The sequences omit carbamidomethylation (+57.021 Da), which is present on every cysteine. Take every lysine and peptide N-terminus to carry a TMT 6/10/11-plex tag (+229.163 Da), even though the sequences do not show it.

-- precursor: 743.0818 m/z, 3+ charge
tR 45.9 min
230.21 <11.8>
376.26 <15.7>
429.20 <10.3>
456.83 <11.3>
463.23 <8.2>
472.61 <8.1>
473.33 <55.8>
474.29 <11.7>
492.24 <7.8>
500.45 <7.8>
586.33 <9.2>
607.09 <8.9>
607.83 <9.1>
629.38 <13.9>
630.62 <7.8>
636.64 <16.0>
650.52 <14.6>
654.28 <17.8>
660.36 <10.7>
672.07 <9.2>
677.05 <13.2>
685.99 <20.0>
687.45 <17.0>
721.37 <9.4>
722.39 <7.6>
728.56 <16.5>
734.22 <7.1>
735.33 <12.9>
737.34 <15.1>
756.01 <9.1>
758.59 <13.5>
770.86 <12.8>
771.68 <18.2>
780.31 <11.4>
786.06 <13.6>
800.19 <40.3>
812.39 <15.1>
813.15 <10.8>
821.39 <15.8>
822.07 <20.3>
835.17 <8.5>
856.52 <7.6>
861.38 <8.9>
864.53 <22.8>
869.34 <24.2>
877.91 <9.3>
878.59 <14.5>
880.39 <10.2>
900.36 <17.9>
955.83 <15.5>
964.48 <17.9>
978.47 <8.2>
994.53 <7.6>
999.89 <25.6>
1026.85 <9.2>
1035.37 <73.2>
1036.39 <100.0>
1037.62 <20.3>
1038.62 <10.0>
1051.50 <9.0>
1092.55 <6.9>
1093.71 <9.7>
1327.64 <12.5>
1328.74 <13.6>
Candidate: no reliable match

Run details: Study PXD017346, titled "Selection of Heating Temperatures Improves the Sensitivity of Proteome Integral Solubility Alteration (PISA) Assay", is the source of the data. The sample is from Homo sapiens. Experimental condition: material: cell line lysate. Digestion was done with trypsin. For these measurements the instrument was Orbitrap Fusion and fragmentation was done by CID. Low-resolution MS/MS; allow 0.5 m/z on fragment masses.